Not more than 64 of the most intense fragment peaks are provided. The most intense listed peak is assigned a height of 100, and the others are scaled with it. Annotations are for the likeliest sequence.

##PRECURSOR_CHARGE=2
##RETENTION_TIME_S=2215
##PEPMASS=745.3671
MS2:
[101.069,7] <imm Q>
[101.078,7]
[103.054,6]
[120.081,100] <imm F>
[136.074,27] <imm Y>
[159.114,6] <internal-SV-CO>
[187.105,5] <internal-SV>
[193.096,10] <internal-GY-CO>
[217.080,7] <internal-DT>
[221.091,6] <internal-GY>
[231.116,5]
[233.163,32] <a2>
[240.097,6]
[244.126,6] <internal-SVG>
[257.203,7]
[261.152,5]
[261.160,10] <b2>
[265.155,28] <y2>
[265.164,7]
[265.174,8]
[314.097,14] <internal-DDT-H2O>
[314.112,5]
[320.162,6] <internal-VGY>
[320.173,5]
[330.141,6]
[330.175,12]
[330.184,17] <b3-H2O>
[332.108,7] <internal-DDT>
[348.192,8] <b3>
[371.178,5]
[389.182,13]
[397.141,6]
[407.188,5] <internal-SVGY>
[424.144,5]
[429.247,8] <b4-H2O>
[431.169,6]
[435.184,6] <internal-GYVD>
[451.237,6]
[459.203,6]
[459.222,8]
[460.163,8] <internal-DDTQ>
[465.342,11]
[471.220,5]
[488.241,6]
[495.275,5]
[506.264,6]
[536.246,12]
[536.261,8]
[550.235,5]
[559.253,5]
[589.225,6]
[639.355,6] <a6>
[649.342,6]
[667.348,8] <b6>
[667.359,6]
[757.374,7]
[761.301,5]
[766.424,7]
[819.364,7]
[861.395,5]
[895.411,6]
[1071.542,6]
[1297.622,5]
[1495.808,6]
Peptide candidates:
1. FISVGYVDDTQFV (prob. 0.90)
Chemical formula: C70H100N14O22 | Monoisotopic mass: 1488.7137 Da | Precursor error: +4.0 ppm | Backbone bonds with an ion: 4 of 12

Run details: Taxonomy: Homo sapiens. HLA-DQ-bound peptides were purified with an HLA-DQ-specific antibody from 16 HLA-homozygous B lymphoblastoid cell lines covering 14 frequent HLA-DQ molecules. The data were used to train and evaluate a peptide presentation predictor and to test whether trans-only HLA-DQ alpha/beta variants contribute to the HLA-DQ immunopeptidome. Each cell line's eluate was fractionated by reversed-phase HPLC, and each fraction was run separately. Experimental condition: run type: fraction series; strain: IHW09004; material: HLA-homozygous B lymphoblastoid cells; medium: RPMI with 15% fetal bovine serum and sodium pyruvate; extract: HLA-DQ-bound peptides (SPVL3 antibody affinity eluate); fraction: RP-HPLC fraction 25. These peptides were analyzed without prior protease digestion. Acquired on TripleTOF 5600.